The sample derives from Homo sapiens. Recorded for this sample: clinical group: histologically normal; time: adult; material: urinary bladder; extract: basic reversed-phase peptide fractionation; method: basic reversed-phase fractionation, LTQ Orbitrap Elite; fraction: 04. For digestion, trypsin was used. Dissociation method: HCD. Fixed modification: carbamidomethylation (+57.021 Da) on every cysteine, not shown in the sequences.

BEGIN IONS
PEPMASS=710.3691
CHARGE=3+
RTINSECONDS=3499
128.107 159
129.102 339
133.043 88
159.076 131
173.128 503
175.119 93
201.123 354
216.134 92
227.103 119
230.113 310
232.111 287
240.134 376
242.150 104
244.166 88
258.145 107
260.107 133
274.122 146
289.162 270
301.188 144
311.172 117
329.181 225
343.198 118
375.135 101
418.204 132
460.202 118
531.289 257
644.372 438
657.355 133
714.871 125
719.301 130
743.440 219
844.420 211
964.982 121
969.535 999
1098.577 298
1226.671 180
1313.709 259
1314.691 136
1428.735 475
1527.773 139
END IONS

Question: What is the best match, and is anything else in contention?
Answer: VTGAICVN(deam)SKEPEVLLENR
How sure: secure
Lower-ranked matches: n/a

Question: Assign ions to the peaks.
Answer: 175.119 -> y1 +R | 289.162 -> y2 +N | 418.204 -> y3 +E | 531.289 -> y4 +L | 644.372 -> y5 +L | 743.440 -> y6 +V | 969.535 -> y8 +PE | 1098.577 -> y9 +E | 1226.671 -> y10 +K | 1313.709 -> y11 +S | 657.355 -> y11 2+ | 1428.735 -> y12 +N(deam) | 714.871 -> y12 2+ | 844.420 -> y14 2+ +CV | 964.982 -> y17 2+ +GAI | 201.123 -> b2 +VT | 258.145 -> b3 +G | 329.181 -> b4 +A | 240.134 -> b3-H2O | 311.172 -> b4-H2O | 173.128 -> a2 | 301.188 -> a4 | 159.076 -> int(TG) | 216.134 -> int(SK) | 227.103 -> int(EP) | 230.113 -> int(TGA) | 232.111 -> int(CV-CO) | 242.150 -> int(GAI) | 260.107 -> int(CV) | 274.122 -> int(IC) | 343.198 -> int(TGAI) | 375.135 -> int(CVN(deam)) | 460.202 -> int(N(deam)SKE) | 133.043 -> imm(C(cam))

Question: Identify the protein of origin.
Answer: Angiopoietin-related protein 2 (ANGPTL2, Q9UKU9), residues 65 to 83.

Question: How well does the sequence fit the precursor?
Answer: With a calculated m/z of 710.3684, the error comes to +1.0 ppm.

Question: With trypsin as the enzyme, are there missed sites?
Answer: After K10; 1 in total.